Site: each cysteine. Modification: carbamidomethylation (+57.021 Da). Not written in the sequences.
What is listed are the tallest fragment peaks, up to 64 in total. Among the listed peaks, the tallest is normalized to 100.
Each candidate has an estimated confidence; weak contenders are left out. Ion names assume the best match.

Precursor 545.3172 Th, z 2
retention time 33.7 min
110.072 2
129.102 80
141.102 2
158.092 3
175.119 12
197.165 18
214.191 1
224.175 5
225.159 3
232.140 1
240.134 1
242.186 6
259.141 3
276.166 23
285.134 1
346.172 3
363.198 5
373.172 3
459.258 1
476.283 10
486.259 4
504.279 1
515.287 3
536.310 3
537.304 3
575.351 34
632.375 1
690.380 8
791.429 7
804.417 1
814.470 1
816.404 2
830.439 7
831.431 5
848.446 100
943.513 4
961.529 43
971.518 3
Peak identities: 175.119: y1+ +R | 276.166: y2+ +T | 363.198: y3+ +S | 476.283: y4+ +L | 575.351: y5+ +V | 690.380: y6+ +D | 791.429: y7+ +T | 848.446: y8+ +G | 961.529: y9+ +I | 242.186: b2+ +KI | 515.287: b5+ +GTD | 814.470: b8+ +VLS | 158.092: y1-NH3+ | 259.141: y2-NH3+ | 346.172: y3-NH3+ | 459.258: y4-NH3+ | 830.439: y8-H2O+ | 943.513: y9-H2O+ | 224.175: b2-H2O+ | 225.159: b2-NH3+ | 214.191: a2+ | 536.310: precursor-H2O++ | 373.172: int GTDV
Proposed peptide: KIGTDVLSTR
Estimated confidence: confident, 99%
Theoretical neutral mass: 1088.6190 Da
Precursor error: +0.8 ppm
Intensity explained: 70%
Cleavages seen: 9 of 9
Measured neutral mass: 1088.620 Da
Order not shown by the fragments: none

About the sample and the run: The sample was obtained from Homo sapiens. Which fragmentation method? HCD.